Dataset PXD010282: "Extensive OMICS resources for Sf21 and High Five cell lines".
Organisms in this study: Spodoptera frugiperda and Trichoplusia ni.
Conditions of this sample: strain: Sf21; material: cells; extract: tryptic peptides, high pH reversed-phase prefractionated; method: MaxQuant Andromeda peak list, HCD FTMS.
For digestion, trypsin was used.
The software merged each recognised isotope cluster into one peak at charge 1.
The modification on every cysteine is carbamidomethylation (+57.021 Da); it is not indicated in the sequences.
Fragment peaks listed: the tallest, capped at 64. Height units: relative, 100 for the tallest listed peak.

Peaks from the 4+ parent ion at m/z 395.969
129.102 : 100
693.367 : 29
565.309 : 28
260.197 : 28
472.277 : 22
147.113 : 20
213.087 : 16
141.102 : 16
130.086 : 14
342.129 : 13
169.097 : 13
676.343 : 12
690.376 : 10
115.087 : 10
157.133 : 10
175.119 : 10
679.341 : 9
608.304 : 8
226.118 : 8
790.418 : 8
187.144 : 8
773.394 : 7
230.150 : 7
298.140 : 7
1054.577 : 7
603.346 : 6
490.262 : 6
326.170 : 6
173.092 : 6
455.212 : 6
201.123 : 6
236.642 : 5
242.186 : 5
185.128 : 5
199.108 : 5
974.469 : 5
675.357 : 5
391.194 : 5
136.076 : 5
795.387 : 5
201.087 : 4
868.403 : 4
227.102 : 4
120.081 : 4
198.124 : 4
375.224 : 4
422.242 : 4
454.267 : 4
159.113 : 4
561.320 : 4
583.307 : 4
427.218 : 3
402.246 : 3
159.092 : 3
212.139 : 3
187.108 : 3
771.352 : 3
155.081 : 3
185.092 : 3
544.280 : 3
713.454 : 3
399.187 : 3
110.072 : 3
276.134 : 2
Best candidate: PAETKPEDLKPDLK (0.99)
Elemental formula: C70H117N17O24
Intensity explained: 48%
Precursor neutral mass: 1579.847 Da
Order taken from the database: P1-A2, P6-D8, L9-K10
Assignments:
* 129.102 = y(1)-H2O
* 260.197 = y(2)
* 472.277 = y(4)
* 147.113 = y(1)
* 141.102 = a(2)
* 130.086 = y(1)-NH3
* 342.129 = PED internal
* 169.097 = b(2)
* 298.140 = b(3)
* 1054.577 = y(9)
* 326.170 = PDL internal
* 455.212 = PEDL internal
* 236.642 = y(4)++
* 242.186 = y(2)-H2O
* 868.403 = b(8)
* 375.224 = y(3)
* 454.267 = y(4)-H2O
* 583.307 = PEDLK internal
* 713.454 = y(6)
* 399.187 = b(4)